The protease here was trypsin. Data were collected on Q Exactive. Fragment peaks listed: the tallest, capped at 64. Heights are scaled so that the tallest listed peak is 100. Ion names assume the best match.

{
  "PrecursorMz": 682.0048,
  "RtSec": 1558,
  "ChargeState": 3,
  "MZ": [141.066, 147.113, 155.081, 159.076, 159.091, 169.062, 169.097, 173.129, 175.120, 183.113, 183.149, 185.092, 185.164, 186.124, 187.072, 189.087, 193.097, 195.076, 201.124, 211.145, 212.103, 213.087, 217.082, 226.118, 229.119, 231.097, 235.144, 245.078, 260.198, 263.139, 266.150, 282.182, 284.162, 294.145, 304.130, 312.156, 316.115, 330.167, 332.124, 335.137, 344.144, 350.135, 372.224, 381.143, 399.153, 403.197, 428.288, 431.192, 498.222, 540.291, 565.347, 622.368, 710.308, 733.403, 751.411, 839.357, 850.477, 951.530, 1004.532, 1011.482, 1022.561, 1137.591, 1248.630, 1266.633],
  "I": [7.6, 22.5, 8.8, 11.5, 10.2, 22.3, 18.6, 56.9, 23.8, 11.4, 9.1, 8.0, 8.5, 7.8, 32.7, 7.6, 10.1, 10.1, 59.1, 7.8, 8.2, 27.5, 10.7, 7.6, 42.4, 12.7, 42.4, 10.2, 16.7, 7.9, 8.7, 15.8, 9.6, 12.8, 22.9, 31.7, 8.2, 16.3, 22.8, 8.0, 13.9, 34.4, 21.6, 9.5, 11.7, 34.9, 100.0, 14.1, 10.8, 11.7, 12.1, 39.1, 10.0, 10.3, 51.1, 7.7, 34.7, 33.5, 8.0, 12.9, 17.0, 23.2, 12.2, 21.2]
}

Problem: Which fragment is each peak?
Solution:
147.113: y1 +K
260.198: y2 +L
428.288: y4 +PA
565.347: y5 +H
622.368: y6 +G
751.411: y7 +E
850.477: y8 +V
951.530: y9 +T
1022.561: y10 +A
1137.591: y11 +D
1266.633: y12 +E
187.072: b2 +EG
350.135: b3 +Y
733.403: y7-18
1248.630: y12-18
169.062: b2-18
332.124: b3-18
431.192: b4-18
159.076: a2
169.097: internal PA
173.129: internal TV-28
183.113: internal TV-18
201.124: internal TV
213.087: internal ET-18
217.082: internal ED-28
229.119: internal VE
231.097: internal ET
235.144: internal YV-28
245.078: internal ED
263.139: internal YV
282.182: internal PAL
312.156: internal VET-18
316.115: internal EDA
330.167: internal VET
344.144: internal VED

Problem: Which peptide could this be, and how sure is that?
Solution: EGYVETVEDATVEGHPALK
Conf.: confident, 99%

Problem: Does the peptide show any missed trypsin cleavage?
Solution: No.